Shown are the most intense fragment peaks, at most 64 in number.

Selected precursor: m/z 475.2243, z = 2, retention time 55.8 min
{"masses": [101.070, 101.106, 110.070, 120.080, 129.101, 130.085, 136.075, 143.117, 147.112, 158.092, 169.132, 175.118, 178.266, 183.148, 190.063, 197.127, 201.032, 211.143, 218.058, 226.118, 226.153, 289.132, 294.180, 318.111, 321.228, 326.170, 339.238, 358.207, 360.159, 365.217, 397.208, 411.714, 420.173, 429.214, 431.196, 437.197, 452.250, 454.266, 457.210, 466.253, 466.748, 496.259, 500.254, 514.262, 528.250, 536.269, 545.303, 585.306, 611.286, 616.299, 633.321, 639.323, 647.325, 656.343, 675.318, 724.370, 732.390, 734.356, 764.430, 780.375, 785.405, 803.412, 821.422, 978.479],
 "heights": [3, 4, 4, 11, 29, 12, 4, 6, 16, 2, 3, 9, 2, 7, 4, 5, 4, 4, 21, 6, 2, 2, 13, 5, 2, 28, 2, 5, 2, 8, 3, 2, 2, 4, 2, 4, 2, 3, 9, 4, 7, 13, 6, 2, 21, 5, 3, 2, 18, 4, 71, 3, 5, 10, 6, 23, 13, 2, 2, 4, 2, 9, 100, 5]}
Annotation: 175.12 [y1] | 437.20 [y3] | 536.27 [y4] | 633.32 [y5] | 732.39 [y6] | 218.06 [b2] | 158.09 [y1-NH3] | 420.17 [y3-NH3] | 616.30 [y5-NH3] | 190.06 [a2] | 289.13 [a3]
Shortlist:
* GC(cam)VPVMMR (confidence 0.99)
Calculated mass: 948.4343 Da | Share of listed intensity explained: 23% | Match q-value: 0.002 | Source protein: Mitochondrial carnitine/acylcarnitine carrier protein (g.26507, A0A1B6GQQ0) | Residues: 264-271 | Precursor neutral mass: 948.434 Da | Residues whose order the peaks leave open: G1-C2
Probable co-eluting peptide: KPLDMAFK [z=2] - 147.11 [y1] | 226.15 [b2] | 294.18 [y2] | 339.24 [b3] | 365.22 [y3] | 454.27 [b4] | 496.26 [y4] | 585.31 [b5] | 611.29 [y5] | 656.34 [b6] | 724.37 [y6] | 803.41 [b7] | 821.42 [y7]

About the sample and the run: Recorded for this sample: organism: Cuerna striata; material: spermatostyles (pooled from several males); extract: SDS-PAGE gel slice, in-gel tryptic digest; fraction: gel slice 3. The digestion used trypsin. MS used: Orbitrap Fusion Lumos.